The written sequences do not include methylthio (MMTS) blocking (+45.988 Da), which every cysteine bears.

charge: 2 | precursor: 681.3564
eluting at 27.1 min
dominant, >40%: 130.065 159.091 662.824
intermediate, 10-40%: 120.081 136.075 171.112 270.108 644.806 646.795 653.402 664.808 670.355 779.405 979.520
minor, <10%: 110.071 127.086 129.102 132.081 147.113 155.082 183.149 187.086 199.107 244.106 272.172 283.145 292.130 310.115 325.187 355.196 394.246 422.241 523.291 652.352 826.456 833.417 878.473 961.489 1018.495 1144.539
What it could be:
1. GPDLTVVSFGGANK [0.90]
Modifications: none; Chemical formula: C60H96N16O20; Calculated monoisotopic mass: 1360.6987 Da; Error: -0.3 ppm; Matched intensity: 17%; Backbone bonds with an ion: 6 of 13; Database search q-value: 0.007; Precursor neutral mass: 1360.698 Da; Specificity: one end was not made by the enzyme
Annotated peaks: 120.081 immonium F; 270.108 b3; 779.405 y8; 979.520 y10; 129.102 y1-H2O; 878.473 y9; 127.086 a2; 155.082 b2; 147.113 y1

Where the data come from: The proteins were cleaved with trypsin. The mass spectrometer used was Orbitrap Exploris 480, with HCD as the fragmentation method.